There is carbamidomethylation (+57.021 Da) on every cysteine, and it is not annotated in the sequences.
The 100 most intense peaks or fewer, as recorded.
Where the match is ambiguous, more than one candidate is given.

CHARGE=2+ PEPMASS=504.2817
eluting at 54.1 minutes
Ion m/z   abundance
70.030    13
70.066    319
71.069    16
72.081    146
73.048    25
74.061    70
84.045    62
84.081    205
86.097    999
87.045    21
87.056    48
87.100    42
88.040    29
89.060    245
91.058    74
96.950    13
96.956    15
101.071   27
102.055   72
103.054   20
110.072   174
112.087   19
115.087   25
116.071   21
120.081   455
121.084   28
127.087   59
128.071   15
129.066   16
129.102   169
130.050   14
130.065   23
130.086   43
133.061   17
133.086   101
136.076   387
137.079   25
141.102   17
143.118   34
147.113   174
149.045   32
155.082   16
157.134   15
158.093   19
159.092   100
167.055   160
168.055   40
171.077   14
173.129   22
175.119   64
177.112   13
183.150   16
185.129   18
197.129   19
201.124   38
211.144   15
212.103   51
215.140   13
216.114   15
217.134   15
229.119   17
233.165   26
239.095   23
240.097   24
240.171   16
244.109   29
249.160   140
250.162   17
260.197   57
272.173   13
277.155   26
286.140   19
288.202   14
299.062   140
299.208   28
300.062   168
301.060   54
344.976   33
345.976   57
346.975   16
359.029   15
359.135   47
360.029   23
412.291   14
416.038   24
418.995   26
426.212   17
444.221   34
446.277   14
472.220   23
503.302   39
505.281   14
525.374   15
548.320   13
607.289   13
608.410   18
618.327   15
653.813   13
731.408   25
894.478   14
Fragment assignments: imm K-NH3 = 84.081; imm L/I = 86.097; imm L/I isotope = 87.100; imm D = 88.040; y1-H2O = 129.102; y1-NH3 = 130.086; imm Y = 136.076; imm Y isotope = 137.079; y1 = 147.113; imm W = 159.092; a2 = 249.160; a2 isotope = 250.162; y2 = 260.197; b2 = 277.155; internal LDG = 286.140; internal DGW = 359.135; y3 = 446.277; internal LDGW = 472.220; y5 = 618.327; y6 = 731.408; y7 = 894.478
Best hit: IYLDGWLK, very likely, 90% / IYIDGWLK, long shot, 10%
Leucine and isoleucine cannot be told apart here.
Modifications: none | Precursor mass error: +0.1 ppm | Share of listed intensity explained: 41% | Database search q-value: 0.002 | Neutral mass: 1006.549 Da | Residues the ladder does not order: D4-G5

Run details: Peptides were generated by digestion with trypsin. Fragmentation was done with HCD.